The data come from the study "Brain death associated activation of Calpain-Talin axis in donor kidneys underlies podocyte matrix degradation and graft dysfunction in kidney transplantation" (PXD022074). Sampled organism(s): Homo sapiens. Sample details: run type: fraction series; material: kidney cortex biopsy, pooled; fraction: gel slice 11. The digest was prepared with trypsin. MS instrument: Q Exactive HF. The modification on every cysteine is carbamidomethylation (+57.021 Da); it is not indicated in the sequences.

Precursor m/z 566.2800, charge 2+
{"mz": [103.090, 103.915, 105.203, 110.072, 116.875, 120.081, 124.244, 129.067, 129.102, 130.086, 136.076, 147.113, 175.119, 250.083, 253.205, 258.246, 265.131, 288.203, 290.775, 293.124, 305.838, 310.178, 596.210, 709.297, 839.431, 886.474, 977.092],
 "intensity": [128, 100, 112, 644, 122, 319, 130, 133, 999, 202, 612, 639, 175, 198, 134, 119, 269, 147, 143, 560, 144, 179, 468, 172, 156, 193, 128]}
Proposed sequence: (+26.02)-EHMGDILYK - strong
Theoretical neutral mass: 1130.5430 Da
Intensity explained: 67%
From protein: V-type proton ATPase catalytic subunit A (ATP6V1A, P38606)
Protein's organism: Homo sapiens
Neutral mass: 1130.545 Da
Residues the ladder does not order: E1-H2, M3-D5
Peak identities:
imm. H 110.07
y1-H2O 129.10
y1-NH3 130.09
imm. Y 136.08
y1 147.11
a2 265.13
b2 293.12
y2 310.18
b5 596.21
b6 709.30
y7 839.43